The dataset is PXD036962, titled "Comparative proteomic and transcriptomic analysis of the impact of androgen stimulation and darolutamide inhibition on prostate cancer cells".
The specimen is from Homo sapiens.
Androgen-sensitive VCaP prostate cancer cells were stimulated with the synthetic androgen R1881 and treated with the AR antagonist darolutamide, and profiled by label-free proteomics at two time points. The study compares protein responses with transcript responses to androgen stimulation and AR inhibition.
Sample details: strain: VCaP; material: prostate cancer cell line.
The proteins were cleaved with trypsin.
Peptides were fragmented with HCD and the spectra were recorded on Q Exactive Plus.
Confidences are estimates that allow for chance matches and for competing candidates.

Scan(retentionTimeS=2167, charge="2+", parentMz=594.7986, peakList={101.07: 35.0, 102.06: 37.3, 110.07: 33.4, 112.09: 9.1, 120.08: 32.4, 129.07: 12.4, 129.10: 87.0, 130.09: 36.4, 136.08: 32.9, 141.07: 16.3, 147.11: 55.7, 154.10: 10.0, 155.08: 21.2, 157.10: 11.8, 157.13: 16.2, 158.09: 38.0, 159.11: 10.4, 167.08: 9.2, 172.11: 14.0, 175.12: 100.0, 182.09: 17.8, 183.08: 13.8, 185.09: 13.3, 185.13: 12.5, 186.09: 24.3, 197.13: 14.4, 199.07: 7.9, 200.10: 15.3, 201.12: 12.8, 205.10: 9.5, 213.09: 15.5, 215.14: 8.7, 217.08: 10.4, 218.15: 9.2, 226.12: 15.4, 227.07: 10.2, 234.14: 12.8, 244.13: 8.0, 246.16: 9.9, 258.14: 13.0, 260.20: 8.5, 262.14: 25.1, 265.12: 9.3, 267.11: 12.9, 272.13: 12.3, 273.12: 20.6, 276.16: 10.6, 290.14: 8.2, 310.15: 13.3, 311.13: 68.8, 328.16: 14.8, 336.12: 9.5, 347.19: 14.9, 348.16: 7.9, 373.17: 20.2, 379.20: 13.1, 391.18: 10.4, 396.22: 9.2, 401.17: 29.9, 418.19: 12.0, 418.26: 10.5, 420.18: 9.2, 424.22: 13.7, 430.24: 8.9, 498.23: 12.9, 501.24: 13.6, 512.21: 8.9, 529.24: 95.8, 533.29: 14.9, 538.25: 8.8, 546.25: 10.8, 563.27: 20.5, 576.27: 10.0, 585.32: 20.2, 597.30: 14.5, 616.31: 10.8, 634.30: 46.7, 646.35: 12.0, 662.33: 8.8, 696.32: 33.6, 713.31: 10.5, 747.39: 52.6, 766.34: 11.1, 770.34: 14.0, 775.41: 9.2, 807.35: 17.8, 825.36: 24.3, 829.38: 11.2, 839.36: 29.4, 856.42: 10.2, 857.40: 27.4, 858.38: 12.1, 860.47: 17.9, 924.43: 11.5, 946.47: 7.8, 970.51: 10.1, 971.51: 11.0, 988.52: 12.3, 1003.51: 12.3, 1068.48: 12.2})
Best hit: NAGGGGLEN[Deamidated]ALSK (prob. 90%)
Modifications: deamidation on N9
Molecular formula: C48H81N15O20
Share of listed intensity explained: 19%
Backbone bonds with an ion: 8 of 12
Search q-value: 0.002
Taxon: Homo sapiens
Observed mass: 1187.583 Da
What each peak is:
y1	147.11
y2	234.14
y4	418.26
y5	533.29
y6	662.33
y7	775.41
y10	946.47
y11	1003.51
b2	186.09
y1-H2O	129.10
y1-NH3	130.09
a2	158.09
immonium E	102.06